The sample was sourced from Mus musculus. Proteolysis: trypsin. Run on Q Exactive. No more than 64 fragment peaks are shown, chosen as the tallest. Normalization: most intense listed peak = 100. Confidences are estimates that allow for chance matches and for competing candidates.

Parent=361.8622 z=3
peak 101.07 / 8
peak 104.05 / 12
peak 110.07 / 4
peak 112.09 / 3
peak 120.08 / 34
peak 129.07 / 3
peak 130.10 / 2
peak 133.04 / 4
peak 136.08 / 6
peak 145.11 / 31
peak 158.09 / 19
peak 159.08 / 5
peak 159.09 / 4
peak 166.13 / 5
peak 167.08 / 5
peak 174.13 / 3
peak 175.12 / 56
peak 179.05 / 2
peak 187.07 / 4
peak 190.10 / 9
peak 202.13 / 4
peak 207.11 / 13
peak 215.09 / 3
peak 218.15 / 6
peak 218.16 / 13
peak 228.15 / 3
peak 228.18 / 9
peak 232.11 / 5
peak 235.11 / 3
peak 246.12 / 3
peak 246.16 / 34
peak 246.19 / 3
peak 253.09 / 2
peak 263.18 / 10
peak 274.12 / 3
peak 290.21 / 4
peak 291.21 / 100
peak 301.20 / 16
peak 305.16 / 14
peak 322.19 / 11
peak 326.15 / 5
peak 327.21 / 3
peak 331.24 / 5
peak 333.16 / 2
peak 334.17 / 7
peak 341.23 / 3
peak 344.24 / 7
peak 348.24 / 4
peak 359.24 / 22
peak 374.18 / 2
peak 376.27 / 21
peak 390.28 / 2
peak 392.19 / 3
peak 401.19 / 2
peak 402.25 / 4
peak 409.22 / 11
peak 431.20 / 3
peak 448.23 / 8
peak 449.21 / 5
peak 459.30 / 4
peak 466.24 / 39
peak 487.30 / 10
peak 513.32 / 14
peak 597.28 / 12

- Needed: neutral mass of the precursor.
  That works out to 1082.565 Da: (m/z − 1.00728) × 3.

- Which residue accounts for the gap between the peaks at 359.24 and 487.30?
  The spacing comes out at 128.06. That corresponds to glutamine (Q), residue mass 128.06.

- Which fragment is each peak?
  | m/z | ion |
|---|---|
| 101.07 | Imm-Q |
| 104.05 | Imm-M |
| 112.09 | Imm-R-NH3 |
| 120.08 | Imm-F |
| 145.11 | intact tag |
| 158.09 | y1-NH3 |
| 175.12 | y1 |
| 207.11 | internal-SF-CO |
| 218.16 | a1 |
| 235.11 | internal-SF |
| 246.16 | b1 |
| 305.16 | y2-NH3 |
| 322.19 | y2 |
| 331.24 | a2 |
| 341.23 | b2-H2O |
| 359.24 | b2 |
| 392.19 | y3-NH3 |
| 409.22 | y3 |
| 448.23 | y4-H2O |
| 449.21 | y4-NH3 |
| 459.30 | a3 |
| 466.24 | y4 |
| 487.30 | b3 |
| 597.28 | y5 |

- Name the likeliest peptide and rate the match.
  [iTRAQ4plex]-TIQMGSFR
P(correct): 0.99

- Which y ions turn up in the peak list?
  y1, y2, y3, y4 and y5.

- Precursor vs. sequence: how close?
  The m/z calculates to 361.8628, so the error is -1.5 ppm.

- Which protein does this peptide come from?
  Protein canopy homolog 2 (Cnpy2, Q9QXT0), residues 50 to 57.

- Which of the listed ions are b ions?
  b1, b2 and b3.